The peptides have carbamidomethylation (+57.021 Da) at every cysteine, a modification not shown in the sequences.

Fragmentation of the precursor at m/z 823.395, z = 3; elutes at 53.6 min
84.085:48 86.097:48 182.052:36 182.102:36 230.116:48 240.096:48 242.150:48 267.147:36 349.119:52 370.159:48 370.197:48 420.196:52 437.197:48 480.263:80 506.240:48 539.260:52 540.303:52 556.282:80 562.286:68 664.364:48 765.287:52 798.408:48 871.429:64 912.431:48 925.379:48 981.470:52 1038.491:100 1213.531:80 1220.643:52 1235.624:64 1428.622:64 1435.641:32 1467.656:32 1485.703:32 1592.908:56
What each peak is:
480.263	y3
1213.531	y9
1428.622	y11
242.150	b2
556.282	b5
86.097	immonium L/I
Shortlist:
- IQGEQISNIGSQDM[+15.9949]NEEVWFK - probable
Share of listed intensity explained: 22% | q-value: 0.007 | Precursor neutral mass: 2467.163 Da

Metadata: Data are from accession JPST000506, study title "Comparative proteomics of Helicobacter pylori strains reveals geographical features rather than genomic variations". Experimental condition: organism: Helicobacter pylori. Digestion of the proteins employed trypsin.